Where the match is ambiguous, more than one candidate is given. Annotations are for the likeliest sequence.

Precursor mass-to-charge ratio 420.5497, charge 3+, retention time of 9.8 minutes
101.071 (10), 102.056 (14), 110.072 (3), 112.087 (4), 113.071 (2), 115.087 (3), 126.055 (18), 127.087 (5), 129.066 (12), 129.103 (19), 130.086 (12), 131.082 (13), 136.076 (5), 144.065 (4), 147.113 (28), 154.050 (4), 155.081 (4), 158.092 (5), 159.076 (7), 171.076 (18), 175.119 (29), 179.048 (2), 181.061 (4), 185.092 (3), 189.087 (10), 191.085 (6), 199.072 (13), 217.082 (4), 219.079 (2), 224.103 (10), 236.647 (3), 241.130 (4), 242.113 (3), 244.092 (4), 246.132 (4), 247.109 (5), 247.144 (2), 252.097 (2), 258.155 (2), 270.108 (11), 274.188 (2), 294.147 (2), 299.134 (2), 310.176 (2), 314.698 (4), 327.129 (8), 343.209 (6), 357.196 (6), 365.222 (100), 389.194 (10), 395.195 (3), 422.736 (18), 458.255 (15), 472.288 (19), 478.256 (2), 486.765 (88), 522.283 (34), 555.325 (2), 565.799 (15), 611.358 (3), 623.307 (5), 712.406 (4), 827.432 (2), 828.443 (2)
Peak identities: 365.222 (y6++); 486.765 (y9++); 522.283 (y10++); 175.119 (y1); 472.288 (y4); 422.736 (y7++); 458.255 (y8++); 565.799 (y11++); 102.056 (a1); 199.072 (b2-H2O); 131.082 (internal-SA-CO); 129.066 (internal-AG); 270.108 (b3-H2O); 101.071 (internal-AG-CO); 189.087 (a2); 327.129 (b4-H2O); 159.076 (internal-SA); 158.092 (y1-NH3); 244.092 (internal-GAD); 314.698 (y5++); 112.087 (imm(R-NH3)); 217.082 (b2); 712.406 (y6-NH3); 611.358 (y5-NH3); 236.647 (y4++); 478.256 (y9-NH3++); 274.188 (y2); 258.155 (internal-TR); 827.432 (y7-NH3)
Suggested sequence: ESAGADTRPTVR, near certain, 99%
Modified residues: none
Calculated mass: 1258.6266 Da
Share of listed intensity explained: 68%
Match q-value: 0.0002
Protein: NADH dehydrogenase [ubiquinone] iron-sulfur protein 3, mitochondrial (NDUFS3, O75489)
Location: 37-48
Protein's organism: Homo sapiens
Precursor neutral mass: 1258.627 Da

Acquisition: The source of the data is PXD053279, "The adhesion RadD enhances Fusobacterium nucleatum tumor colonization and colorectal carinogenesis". Source organism: Homo sapiens. Sample conditions: strain: HCT116 (prey membrane proteins); material: streptavidin pull-down eluate; genotype: radD deletion F. nucleatum bait; treatment: bait: biotinylated F. nucleatum membrane proteins. The peptides come from proteins digested with trypsin. Setup: Q Exactive HF, HCD.